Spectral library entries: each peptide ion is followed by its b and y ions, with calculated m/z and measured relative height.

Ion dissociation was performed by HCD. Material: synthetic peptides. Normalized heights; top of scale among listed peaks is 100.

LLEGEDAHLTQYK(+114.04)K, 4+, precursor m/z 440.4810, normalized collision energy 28
(147.113,20) = y1
(227.175,63) = b2
(276.661,2) = y3++
(356.218,5) = b3
(368.205,4) = y8+++
(389.251,26) = y2
(391.214,2) = y5++
(449.561,4) = y10+++
(468.569,3) = y11+++
(489.748,1) = b9++
(516.285,23) = y7++
(540.272,1) = b10++
(549.278,5) = y13+++
(551.804,23) = y8++
(552.314,58) = y3
(609.317,50) = y9++
(657.309,2) = b6
(673.839,45) = y10++
(680.373,14) = y4
(702.349,100) = y11++
(766.871,35) = y12++
(781.420,22) = y5
(894.504,13) = y6
(1031.563,4) = y7
(1102.600,1) = y8

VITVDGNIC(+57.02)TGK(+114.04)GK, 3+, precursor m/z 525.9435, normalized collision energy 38
(147.113,6) = y1
(204.134,24) = y2
(213.160,38) = b2
(314.207,13) = b3
(382.690,6) = y6++
(446.272,29) = y3
(503.294,60) = y4
(582.277,11) = y10++
(604.341,86) = y5
(699.367,5) = b7
(764.372,100) = y6
(877.456,23) = y7
(991.499,7) = y8
(1048.520,16) = y9
(1163.547,33) = y10

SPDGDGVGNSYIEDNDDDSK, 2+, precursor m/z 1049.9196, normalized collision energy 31
(147.113,14) = y1
(185.092,26) = b2
(234.145,64) = y2
(300.119,26) = b3
(349.172,26) = y3
(357.140,14) = b4
(464.199,36) = y4
(472.167,66) = b5
(529.189,31) = b6
(579.226,26) = y5
(628.257,41) = b7
(685.279,8) = b8
(693.269,67) = y6
(799.322,13) = b9
(808.296,69) = y7
(886.354,10) = b10
(937.338,100) = y8
(1006.404,15) = y19++
(1049.417,11) = b11
(1213.485,36) = y10
(1300.518,31) = y11
(1414.560,19) = y12
(1471.582,85) = y13
(1570.650,6) = y14
(1627.672,21) = y15

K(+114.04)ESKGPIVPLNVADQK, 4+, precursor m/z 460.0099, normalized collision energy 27
(147.113,10) = y1
(231.121,4) = y4++
(275.171,27) = y2
(280.656,5) = y5++
(337.677,2) = y6++
(350.870,5) = b9+++
(371.198,7) = b6++
(372.188,8) = b2
(390.198,29) = y3
(427.740,45) = b7++
(442.745,12) = y8++
(461.235,100) = y4
(477.274,88) = b8++
(525.801,50) = b9++
(560.304,37) = y5
(582.343,39) = b10++
(587.315,5) = b4
(639.364,44) = b11++
(674.347,44) = y6
(688.898,5) = b12++
(733.422,8) = y14++
(787.431,6) = y7
(854.473,19) = b7
(884.484,6) = y8
(953.541,57) = b8

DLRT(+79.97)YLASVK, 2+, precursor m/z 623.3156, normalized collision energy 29
(147.113,58) = y1
(246.181,16) = y2
(333.213,23) = y3
(385.219,7) = b3
(404.250,17) = y4
(509.260,6) = y8++
(565.802,100) = y9++
(680.398,11) = y6
(842.381,21) = b6
(913.418,18) = b7
(1000.450,14) = b8
(1099.518,9) = b9

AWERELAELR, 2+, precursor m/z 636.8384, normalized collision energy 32
(175.119,37) = y1
(258.124,20) = b2
(288.203,95) = y2
(443.759,20) = y7++
(601.367,5) = y5
(730.409,12) = y6
(785.394,5) = b6
(856.431,7) = b7
(985.474,100) = b8
(1098.558,14) = b9

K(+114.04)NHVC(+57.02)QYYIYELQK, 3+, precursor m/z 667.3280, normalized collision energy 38
(147.113,29) = y1
(275.171,42) = y2
(297.161,7) = b4++
(377.177,14) = b5++
(388.255,61) = y3
(441.206,17) = b6++
(494.247,28) = b3
(517.298,38) = y4
(522.738,9) = b7++
(593.315,29) = b4
(604.269,4) = b8++
(680.361,100) = y5
(753.346,28) = b5
(793.445,55) = y6
(881.405,36) = b6
(956.509,38) = y7
(1044.468,21) = b7
(1119.572,9) = y8
(1207.531,12) = b8